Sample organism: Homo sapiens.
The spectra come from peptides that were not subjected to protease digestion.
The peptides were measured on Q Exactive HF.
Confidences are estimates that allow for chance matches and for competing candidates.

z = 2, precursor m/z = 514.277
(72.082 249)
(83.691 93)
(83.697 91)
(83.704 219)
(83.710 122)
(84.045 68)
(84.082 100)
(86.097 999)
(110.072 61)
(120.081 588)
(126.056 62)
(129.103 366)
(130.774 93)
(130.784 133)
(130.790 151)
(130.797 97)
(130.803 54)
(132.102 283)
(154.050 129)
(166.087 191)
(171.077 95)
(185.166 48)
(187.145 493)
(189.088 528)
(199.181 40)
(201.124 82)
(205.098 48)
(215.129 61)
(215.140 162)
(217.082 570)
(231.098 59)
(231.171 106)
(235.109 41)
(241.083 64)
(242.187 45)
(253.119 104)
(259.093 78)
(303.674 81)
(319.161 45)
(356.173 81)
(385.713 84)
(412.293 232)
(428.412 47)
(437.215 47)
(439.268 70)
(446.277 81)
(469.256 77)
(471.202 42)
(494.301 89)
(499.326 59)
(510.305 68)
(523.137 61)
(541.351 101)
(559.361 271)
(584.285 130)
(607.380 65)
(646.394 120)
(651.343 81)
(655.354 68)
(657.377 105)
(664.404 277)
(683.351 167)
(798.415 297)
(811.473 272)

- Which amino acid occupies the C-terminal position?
  Phenylalanine, i.e. F.

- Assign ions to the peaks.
  E-18 immonium at 84.05, K-17 immonium at 84.08, L/I immonium at 86.10, F immonium at 120.08, y_1 at 166.09, a_2 at 189.09, b_2 at 217.08, y_2-18 at 235.11, y_2 at 253.12, GLKI internal at 412.29, FGLK internal at 446.28, y_4 at 494.30, y_5 at 607.38, y_6-18 at 646.39, y_6 at 664.40, y_7 at 811.47

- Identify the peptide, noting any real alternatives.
  SEFGLKISF, 99%

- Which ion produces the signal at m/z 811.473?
  Assignment for m/z 811.473: y_7, i.e. the last 7 residues (FGLKISF), charge 1+.

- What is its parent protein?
  Cystathionine gamma-lyase (CTH, P32929), residues 126 to 134.